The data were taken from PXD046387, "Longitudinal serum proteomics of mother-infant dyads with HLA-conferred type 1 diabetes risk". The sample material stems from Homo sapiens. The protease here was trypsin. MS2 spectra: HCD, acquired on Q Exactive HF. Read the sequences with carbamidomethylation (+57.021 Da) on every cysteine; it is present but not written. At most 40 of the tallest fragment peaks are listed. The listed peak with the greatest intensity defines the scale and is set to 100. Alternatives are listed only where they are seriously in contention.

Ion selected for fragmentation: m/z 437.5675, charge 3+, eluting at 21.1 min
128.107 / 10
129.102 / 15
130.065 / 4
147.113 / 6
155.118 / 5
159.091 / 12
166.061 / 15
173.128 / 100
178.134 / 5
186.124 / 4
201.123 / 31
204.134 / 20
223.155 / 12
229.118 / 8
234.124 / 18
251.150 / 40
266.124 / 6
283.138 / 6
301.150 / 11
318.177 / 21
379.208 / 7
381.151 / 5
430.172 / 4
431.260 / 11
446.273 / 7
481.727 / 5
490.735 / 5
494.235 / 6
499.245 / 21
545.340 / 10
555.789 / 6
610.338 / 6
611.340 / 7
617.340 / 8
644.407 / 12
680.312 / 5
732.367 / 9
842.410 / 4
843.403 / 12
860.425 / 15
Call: TVLHQDWLNGK - 99%
Modified residues: none; Chemical formula: C59H91N17O17; Calculated mass: 1309.6779 Da; Precursor mass error: +2.1 ppm; Intensity explained: 76%; Bond coverage: 9 of 10; Neutral mass: 1309.681 Da; Order taken from the database: T1-V2
Fragment assignments:
128.107 / 10 (n/a)
129.102 / 15 (y1-H2O)
130.065 / 4 (n/a)
147.113 / 6 (y1)
155.118 / 5 (n/a)
159.091 / 12 (imm. W)
166.061 / 15 (n/a)
173.128 / 100 (a2)
178.134 / 5 (n/a)
186.124 / 4 (y2-H2O)
201.123 / 31 (b2)
204.134 / 20 (y2)
223.155 / 12 (int(LH-CO))
229.118 / 8 (n/a)
234.124 / 18 (n/a)
251.150 / 40 (int(LH))
266.124 / 6 (int(HQ))
283.138 / 6 (n/a)
301.150 / 11 (y3-NH3)
318.177 / 21 (y3)
379.208 / 7 (int(LHQ))
381.151 / 5 (int(HQD))
430.172 / 4 (int(QDW))
431.260 / 11 (y4)
446.273 / 7 (n/a)
481.727 / 5 (n/a)
490.735 / 5 (y8-NH3++)
494.235 / 6 (int(LHQD))
499.245 / 21 (y8++)
545.340 / 10 (n/a)
555.789 / 6 (y9++)
610.338 / 6 (n/a)
611.340 / 7 (n/a)
617.340 / 8 (y5)
644.407 / 12 (n/a)
680.312 / 5 (n/a)
732.367 / 9 (y6)
842.410 / 4 (y7-H2O)
843.403 / 12 (y7-NH3)
860.425 / 15 (y7)